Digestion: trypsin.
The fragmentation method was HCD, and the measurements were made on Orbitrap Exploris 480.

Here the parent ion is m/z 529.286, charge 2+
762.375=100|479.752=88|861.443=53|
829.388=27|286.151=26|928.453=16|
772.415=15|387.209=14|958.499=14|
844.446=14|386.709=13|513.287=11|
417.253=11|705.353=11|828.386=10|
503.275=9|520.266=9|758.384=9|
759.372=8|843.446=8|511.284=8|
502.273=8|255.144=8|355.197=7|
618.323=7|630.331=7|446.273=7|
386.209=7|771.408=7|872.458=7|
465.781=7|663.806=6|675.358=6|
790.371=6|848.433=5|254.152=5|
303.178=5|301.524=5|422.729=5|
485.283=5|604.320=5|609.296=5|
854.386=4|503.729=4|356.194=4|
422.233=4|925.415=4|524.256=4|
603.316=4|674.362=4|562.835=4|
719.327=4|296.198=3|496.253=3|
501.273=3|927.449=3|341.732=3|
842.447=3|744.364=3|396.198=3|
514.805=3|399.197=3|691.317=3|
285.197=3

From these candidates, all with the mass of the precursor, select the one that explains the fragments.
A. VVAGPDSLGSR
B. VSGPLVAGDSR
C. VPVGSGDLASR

The answer is C. Ion types: b and y; matched: 2 for A, 2 for B and 8 for C.

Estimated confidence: 99%
Peak annotations:
ion	m/z
y8	762.375
y10(2+)	479.752
y9	861.443
y10	958.499
y7	705.353
y6	618.323
y4	446.273
int(PVG)	254.152
b3	296.198
y8-18	744.364